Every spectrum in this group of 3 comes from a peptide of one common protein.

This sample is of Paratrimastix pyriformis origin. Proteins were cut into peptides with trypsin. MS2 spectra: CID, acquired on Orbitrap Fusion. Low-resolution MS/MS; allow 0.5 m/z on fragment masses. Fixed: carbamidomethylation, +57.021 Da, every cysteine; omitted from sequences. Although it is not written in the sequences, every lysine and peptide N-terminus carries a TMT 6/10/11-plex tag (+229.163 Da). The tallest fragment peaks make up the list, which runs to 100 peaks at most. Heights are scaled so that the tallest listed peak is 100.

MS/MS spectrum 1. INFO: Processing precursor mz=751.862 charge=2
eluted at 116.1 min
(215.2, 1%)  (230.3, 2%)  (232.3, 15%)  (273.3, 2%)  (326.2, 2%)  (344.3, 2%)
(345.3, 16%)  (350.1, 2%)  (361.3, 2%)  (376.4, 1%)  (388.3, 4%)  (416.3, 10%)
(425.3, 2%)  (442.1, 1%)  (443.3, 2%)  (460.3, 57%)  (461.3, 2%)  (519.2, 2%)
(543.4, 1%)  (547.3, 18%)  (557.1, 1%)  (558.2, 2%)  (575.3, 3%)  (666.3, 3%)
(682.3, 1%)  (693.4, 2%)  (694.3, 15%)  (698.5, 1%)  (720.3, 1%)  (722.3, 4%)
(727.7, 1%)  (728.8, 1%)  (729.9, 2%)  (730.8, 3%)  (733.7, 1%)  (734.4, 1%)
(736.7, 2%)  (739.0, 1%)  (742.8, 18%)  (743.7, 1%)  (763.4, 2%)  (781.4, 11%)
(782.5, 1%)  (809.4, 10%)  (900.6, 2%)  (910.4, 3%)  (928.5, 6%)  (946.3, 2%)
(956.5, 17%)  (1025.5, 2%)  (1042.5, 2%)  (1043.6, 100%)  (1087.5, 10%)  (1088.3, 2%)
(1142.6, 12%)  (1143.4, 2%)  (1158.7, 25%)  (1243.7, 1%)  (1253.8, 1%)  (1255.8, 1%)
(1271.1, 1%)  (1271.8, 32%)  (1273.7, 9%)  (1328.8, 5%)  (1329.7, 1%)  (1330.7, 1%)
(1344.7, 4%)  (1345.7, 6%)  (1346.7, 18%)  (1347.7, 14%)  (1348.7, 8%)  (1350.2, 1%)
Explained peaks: y(2) +GR = 232.3, y(4) +VE = 460.3, y(5) +D = 575.3, y(6) +F = 722.3, y(7) +S = 809.4, y(8) +F = 956.5, y(9) +M = 1087.5, y(10) +A = 1158.7, b(1) +D = 345.3, b(2) +A = 416.3, b(3) +M = 547.3, b(4) +F = 694.3, b(5) +S = 781.4, b(6) +F = 928.5, b(7) +D = 1043.6, b(8) +V = 1142.6, b(9) +E = 1271.8, b(10) +G = 1328.8, y(3)-17 = 344.3, b(5)-18 = 763.4, b(6)-18 = 910.4, a(2) = 388.3, a(3) = 519.2, a(4) = 666.3, a(6) = 900.6, precursor-18^2 = 742.8, y(4) isotope = 461.3, b(5) isotope = 782.5, y(9) isotope = 1088.3, b(10) isotope = 1329.7
Shortlist:
1. DAMFSFDVEGR - 0.99

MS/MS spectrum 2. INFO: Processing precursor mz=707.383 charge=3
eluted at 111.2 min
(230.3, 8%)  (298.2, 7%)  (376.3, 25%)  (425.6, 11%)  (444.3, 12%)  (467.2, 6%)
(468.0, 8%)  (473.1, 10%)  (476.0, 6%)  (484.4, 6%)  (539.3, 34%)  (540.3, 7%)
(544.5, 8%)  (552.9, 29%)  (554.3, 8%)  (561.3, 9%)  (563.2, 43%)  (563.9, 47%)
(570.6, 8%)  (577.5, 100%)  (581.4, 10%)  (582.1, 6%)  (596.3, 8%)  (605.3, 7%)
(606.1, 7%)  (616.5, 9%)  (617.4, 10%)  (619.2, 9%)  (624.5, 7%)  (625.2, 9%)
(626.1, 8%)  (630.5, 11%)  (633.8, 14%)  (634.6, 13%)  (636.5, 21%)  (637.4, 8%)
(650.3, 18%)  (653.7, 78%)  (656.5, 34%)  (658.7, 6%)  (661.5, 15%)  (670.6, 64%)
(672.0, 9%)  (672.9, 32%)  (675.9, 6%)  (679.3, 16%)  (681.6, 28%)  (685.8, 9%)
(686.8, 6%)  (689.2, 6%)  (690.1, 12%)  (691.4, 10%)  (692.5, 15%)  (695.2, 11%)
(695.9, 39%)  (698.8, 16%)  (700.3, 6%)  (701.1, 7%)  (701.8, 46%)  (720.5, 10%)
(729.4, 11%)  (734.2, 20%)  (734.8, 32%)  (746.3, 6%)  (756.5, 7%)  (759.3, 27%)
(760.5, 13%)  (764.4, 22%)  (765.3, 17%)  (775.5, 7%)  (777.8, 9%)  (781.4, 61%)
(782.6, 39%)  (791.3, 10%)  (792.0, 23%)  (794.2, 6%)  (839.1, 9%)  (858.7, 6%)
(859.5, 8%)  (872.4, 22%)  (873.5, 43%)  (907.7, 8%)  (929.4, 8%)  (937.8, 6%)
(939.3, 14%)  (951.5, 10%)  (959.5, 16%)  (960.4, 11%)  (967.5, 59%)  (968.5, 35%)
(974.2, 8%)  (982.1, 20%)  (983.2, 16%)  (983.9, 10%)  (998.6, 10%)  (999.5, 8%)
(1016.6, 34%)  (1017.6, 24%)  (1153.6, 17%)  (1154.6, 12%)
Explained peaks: y(1) +K = 376.3, y(2) +Y = 539.3, y(4) +QN = 781.4, y(5) +W = 967.5, y(5)^2 = 484.4, y(6)^2 +H = 552.9, y(7)^2 +G = 581.4, y(8)^2 +S = 625.2, y(9)^2 +I = 681.6, y(10)^2 +E = 746.3, y(11)^2 +W = 839.1, b(2) +TL = 444.3, b(3) +W = 630.5, b(4) +E = 759.3, b(5) +I = 872.4, b(6) +S = 959.5, b(7) +G = 1016.6, b(8) +H = 1153.6, b(8)^2 = 577.5, b(9)^2 +W = 670.6, b(10)^2 +Q = 734.8, y(4)-17 = 764.4, b(7)-18 = 998.6, b(9)-18^2 = 661.5, y(2) isotope = 540.3, b(4) isotope = 760.5, y(4) isotope = 782.6, b(6) isotope = 960.4, y(5) isotope = 968.5, b(7)-18 isotope = 999.5, b(7) isotope = 1017.6, b(8) isotope = 1154.6
Shortlist:
1. TLWEISGHWQNYK - 0.99

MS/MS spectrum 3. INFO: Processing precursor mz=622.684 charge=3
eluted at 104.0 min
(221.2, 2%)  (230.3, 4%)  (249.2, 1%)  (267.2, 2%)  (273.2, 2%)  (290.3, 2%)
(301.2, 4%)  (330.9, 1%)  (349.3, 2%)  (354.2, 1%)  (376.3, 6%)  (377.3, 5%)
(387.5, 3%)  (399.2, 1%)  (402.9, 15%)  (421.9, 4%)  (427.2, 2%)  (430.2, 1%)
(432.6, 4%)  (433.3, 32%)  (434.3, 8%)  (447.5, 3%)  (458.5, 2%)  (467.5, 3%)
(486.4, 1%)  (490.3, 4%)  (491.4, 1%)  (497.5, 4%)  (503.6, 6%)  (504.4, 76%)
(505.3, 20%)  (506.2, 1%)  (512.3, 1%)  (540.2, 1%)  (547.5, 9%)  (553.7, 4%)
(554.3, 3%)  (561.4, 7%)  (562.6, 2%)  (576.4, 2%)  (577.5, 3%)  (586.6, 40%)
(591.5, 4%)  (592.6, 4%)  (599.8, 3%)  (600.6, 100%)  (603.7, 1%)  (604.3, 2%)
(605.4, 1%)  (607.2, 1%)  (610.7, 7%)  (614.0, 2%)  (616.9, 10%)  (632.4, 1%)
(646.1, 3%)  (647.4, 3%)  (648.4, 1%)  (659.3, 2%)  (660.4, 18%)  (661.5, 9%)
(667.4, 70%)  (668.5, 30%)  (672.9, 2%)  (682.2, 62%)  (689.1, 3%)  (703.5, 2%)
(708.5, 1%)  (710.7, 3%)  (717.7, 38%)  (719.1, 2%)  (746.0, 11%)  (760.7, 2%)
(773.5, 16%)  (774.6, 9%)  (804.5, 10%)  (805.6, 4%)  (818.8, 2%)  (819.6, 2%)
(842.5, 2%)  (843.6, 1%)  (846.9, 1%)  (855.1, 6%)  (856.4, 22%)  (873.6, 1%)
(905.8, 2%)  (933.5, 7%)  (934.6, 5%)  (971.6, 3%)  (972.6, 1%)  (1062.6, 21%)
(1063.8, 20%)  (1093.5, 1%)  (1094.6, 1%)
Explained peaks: y(1) +K = 376.3, y(2) +G = 433.3, y(3) +A = 504.4, y(4) +Y = 667.4, y(5) +H = 804.5, y(7)^2 +CE = 547.5, y(10)^2 +AVI = 689.1, b(2) +FI = 490.3, b(3) +A = 561.4, b(4) +V = 660.4, b(5) +I = 773.5, b(7) +CE = 1062.6, b(8)^2 +H = 600.6, b(9)^2 +Y = 682.2, b(10)^2 +A = 717.7, y(5)^2 or y(8)^3 = 402.9, precursor-18^3 = 616.9, y(2) isotope = 434.3, b(2) isotope = 491.4, y(3) isotope = 505.3, b(3) isotope = 562.6, b(4) isotope = 661.5, y(4) isotope = 668.5, b(5) isotope = 774.6, y(5) isotope = 805.6
Shortlist:
1. FIAVICEHYAGK - 0.99

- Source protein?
  threonine--tRNA ligase (PAPYR_30, A0ABQ8UUP6).

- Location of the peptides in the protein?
  TLWEISGHWQNYK (308-320), DAMFSFDVEGR (321-331), FIAVICEHYAGK (599-610).

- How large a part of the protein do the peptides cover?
  Of 717 residues, they cover 36 (5%).